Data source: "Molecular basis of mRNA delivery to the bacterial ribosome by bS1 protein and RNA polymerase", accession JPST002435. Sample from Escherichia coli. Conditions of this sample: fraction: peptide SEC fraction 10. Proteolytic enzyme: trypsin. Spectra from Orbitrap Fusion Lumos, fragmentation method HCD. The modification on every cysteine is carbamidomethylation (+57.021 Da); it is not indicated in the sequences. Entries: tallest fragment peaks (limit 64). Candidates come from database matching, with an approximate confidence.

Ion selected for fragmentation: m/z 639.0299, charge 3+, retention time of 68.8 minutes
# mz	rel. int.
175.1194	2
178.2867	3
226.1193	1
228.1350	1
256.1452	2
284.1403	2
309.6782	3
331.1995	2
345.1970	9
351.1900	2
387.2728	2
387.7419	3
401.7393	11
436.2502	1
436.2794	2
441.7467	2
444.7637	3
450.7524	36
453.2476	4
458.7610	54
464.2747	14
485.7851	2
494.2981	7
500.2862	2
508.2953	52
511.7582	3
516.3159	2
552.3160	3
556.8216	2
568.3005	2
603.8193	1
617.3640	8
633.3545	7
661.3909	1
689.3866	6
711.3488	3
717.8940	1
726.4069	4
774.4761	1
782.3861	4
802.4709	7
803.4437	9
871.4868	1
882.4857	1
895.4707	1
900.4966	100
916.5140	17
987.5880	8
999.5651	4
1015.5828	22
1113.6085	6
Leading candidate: RGHIPGALNVPWTELVR, confident
Molecular formula: C87H139N27O22; Monoisotopic mass: 1914.0588 Da; Mass error: +4.7 ppm; Explained intensity: 92%; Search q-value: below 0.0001; Protein match: 3-mercaptopyruvate sulfurtransferase (sseA, P58388)
Marked peaks:
y1	175.1194
PGA internal	226.1193
LN internal	228.1350
PW-CO internal	256.1452
PW internal	284.1403
b6++	309.6782
b7++	345.1970
b3	351.1900
y3	387.2728
b8++	401.7393
a4	436.2794
y7-H2O++	441.7467
y7++	450.7524
PGALN internal	453.2476
b9++	458.7610
b4	464.2747
y8++	500.2862
b10++	508.2953
y4	516.3159
PGALNV internal	552.3160
b11++	556.8216
y5	617.3640
precursor-NH3+++	633.3545
a7	661.3909
b7	689.3866
y13-NH3++	717.8940
y13++	726.4069
a8	774.4761
b8	802.4709
y6	803.4437
y7-H2O	882.4857
y7	900.4966
b9	916.5140
a10	987.5880
y8	999.5651
b10	1015.5828
y9	1113.6085